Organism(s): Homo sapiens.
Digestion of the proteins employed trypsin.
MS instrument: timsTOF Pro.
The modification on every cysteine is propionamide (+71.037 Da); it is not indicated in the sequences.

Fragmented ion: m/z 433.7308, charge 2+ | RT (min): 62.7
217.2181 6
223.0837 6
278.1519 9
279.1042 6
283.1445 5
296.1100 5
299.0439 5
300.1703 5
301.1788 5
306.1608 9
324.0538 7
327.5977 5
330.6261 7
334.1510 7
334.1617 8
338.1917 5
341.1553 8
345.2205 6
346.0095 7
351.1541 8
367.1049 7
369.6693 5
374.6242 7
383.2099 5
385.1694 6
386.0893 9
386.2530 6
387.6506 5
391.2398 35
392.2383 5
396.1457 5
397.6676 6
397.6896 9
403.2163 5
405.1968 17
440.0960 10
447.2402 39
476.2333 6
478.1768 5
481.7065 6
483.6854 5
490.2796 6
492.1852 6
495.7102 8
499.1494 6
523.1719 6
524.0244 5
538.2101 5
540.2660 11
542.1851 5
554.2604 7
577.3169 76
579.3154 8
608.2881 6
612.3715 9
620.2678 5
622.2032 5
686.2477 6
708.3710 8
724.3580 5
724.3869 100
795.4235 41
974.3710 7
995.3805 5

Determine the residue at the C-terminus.
K = lysine.

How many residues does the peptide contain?
7 residues long.

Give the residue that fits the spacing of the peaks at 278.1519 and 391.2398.
Between the peaks lies a gap of 113.0879, matching leucine or isoleucine (L/I), for which the residue mass is 113.0841.

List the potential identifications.
#1 AAFWLMK [98%]

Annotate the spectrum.
y2 at 278.15 | y3 at 391.24 | y4 at 577.32 | y5 at 724.39 | y6 at 795.42 | b4 at 476.23 | internal FWL at 447.24

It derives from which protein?
Regulator of microtubule dynamics protein 1 (RMDN1, Q96DB5), residues 279 to 285.